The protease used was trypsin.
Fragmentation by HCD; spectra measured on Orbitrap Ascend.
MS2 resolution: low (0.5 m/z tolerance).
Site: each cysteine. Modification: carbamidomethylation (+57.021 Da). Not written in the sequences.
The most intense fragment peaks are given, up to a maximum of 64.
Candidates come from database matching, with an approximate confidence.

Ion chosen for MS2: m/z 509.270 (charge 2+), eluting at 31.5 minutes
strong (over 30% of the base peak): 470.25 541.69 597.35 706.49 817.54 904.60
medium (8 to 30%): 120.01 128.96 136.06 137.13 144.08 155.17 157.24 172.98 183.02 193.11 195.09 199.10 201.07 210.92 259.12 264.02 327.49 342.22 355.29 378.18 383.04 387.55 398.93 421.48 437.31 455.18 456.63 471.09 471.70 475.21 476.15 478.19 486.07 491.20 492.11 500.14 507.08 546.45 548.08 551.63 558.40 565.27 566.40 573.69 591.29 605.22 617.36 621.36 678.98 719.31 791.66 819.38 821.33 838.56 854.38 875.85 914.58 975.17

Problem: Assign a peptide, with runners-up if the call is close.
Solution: LSGYEEALK(+8.01) [95%]

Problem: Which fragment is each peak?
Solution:
136.06 → Y immonium
137.13 → y1-H2O
155.17 → y1
201.07 → b2
597.35 → y5
817.54 → y7
904.60 → y8

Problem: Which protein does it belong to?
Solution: Cytoskeleton-associated protein 5 (CKAP5, Q14008), residues 25 to 33.